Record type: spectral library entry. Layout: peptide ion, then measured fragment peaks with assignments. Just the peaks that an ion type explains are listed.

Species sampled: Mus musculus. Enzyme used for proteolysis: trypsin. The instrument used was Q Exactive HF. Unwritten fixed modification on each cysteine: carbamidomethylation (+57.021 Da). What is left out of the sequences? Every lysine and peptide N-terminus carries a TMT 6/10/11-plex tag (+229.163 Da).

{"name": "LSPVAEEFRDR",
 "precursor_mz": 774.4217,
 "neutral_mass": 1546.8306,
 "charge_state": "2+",
 "mz": [230.1702, 175.1191, 343.2542, 315.2594, 430.2864, 626.4077, 687.3678, 826.4877, 402.2914, 697.4446, 765.4176, 120.0811, 955.5295, 598.4130, 1373.7201, 290.1457, 169.1337, 158.0926, 575.3046, 419.2038, 629.8537, 197.1287, 1100.5469, 273.1193, 330.1296, 576.2890, 268.1656, 548.2464, 201.0871, 397.2081, 1188.5656, 798.4917, 284.1606, 412.2759],
 "relInt": [999, 414, 350, 295, 265, 123, 120, 106, 106, 94, 89, 88, 79, 65, 58, 54, 52, 50, 46, 45, 42, 40, 39, 39, 39, 39, 37, 37, 36, 35, 32, 32, 32, 31],
 "ann": ["whole tag", "y1", "b1", "a1", "b2", "b4", "b10^2+", "b6", "a2", "b5", "precursor-H2O^2+", "F immonium", "b7", "a4", "b10", "y2", "PV-CO internal", "y1-NH3", "y4-H2O", "FRD internal", "b9^2+", "PV internal", "y9-H2O", "y2-NH3", "AEE internal", "y4-NH3", "PVA internal", "EFRD internal", "AE internal", "PVAE internal", "y10-NH3", "a6", "SPV internal", "b2-H2O"]}
Assignment confidence: 99%

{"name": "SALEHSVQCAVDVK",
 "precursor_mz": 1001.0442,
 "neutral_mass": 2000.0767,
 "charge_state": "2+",
 "mz": [230.1699, 475.3434, 630.3653, 388.2387, 376.2751, 501.3228, 767.4239, 854.4556, 590.3704, 317.2018, 739.4291, 602.3701, 360.2438, 473.3279, 836.4450, 689.4385, 1526.7457, 760.4757, 920.5055, 1081.5814, 1234.6644, 953.5229, 289.2068, 1048.5643, 935.5137, 826.4579, 1371.7224, 1031.5378, 1147.6318, 225.0979, 267.1085, 925.5295, 1241.6119, 541.2948, 446.1702, 1312.6506, 370.2280, 1030.5538],
 "relInt": [999, 970, 849, 590, 548, 501, 373, 299, 283, 243, 200, 196, 196, 162, 155, 136, 135, 128, 121, 112, 108, 104, 103, 101, 97, 97, 87, 78, 76, 76, 66, 65, 58, 57, 50, 49, 44, 40],
 "ann": ["whole tag", "y2", "b4", "b2", "y1", "b3", "b5", "b6", "y3", "b1", "a5", "a4", "a2", "a3", "b6-H2O", "y4", "b12", "y5", "y6", "b8", "y9", "b7", "a1", "y7", "b7-H2O", "a6", "y10", "y7-NH3", "y8", "HS internal", "EH internal", "a7", "b9", "b8^2+", "CAVD internal", "b10", "b2-H2O", "y7-H2O"]}
Assignment confidence: 99%

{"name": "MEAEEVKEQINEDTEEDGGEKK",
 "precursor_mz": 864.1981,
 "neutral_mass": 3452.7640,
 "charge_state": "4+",
 "mz": [230.1701, 488.8132, 376.2756, 766.9038, 819.3740, 490.2537, 690.3328, 702.8758, 725.8917, 361.2104, 333.2160, 918.4440, 976.6191, 367.2704, 1003.0051, 638.8555, 1240.0842, 462.2578, 944.9889, 675.3704, 610.8486, 561.2902, 638.3543, 1239.5780, 1002.5033, 1091.6465, 791.3799, 783.4068, 880.4655, 993.9925, 460.3022],
 "relInt": [999, 548, 252, 220, 216, 175, 169, 144, 134, 130, 117, 109, 90, 86, 77, 73, 71, 71, 70, 69, 68, 63, 60, 38, 37, 33, 30, 29, 26, 24, 23],
 "ann": ["whole tag", "y5^2+", "y1", "b9^2+", "b5", "b2", "b4", "b8^2+", "y9^2+", "b1", "a1", "b6", "y5", "y2^2+", "b13^2+ isotope", "b7^2+ isotope", "b17^2+ isotope", "a2", "b12^2+", "y8^2+", "y7^2+", "b3", "b7^2+", "b17^2+", "b13^2+", "y6", "a5", "y10^2+", "b11^2+", "b13-NH3^2+", "y4^2+"]}
Assignment confidence: 99%